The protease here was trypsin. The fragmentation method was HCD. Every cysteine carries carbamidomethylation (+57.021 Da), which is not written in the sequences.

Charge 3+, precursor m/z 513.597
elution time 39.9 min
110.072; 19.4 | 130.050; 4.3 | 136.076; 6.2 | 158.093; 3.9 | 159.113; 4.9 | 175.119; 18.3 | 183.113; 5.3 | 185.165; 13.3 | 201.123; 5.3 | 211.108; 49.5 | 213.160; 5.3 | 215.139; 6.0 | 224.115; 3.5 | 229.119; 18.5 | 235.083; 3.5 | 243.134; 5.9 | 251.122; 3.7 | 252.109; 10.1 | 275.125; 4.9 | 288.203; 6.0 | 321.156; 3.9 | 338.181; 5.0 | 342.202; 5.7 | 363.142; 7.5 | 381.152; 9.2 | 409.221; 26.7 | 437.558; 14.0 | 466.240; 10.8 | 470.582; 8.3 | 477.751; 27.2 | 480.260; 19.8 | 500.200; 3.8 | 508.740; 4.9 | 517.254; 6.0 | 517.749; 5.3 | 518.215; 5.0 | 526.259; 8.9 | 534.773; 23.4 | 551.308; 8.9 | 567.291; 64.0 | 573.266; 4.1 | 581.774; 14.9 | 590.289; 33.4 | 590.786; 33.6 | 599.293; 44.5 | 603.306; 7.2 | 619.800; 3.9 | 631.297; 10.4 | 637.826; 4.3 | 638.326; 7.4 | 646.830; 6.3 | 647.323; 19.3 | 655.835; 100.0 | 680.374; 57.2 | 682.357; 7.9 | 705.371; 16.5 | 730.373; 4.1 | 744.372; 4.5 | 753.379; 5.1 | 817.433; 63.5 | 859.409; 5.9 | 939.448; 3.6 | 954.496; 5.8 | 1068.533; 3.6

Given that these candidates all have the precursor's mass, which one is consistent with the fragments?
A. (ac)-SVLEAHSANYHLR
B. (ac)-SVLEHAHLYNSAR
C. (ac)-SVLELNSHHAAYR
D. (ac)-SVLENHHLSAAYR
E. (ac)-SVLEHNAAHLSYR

D ((ac)-SVLENHHLSAAYR). In terms of matched b and y ions, the counts are 10 for A, 11 for B, 12 for C, 18 for D and 13 for E.

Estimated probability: 99%
Fragment assignments: 655.835 (y11(2+)), 567.291 (y5), 817.433 (y7), 680.374 (y6), 211.108 (b2-H2O), 599.293 (y10(2+)), 590.786 (y10-NH3(2+)), 590.289 (y10-H2O(2+)), 477.751 (y8(2+)), 409.221 (y3), 534.773 (y9(2+)), 480.260 (y4), 110.072 (imm. H), 647.323 (y11-NH3(2+)), 229.119 (b2), 175.119 (y1), 705.371 (y12(2+)), 437.558 (y11(3+)), 185.165 (int. VL-CO), 252.109 (int. NH), 381.152 (int. ENH), 526.259 (y9-NH3(2+)), 470.582 (y12(3+)), 363.142 (int. ENH-H2O), 646.830 (y11-H2O(2+)), 136.076 (imm. Y), 215.139 (int. LE-CO), 243.134 (int. LE), 859.409 (b7), 954.496 (y8), 342.202 (b3), 201.123 (a2), 213.160 (int. VL), 338.181 (y2), 518.215 (int. ENHH), 275.125 (int. HH), 130.050 (b1), 321.156 (y2-NH3), 158.093 (y1-NH3), 1068.533 (y9), 224.115 (int. NH-CO)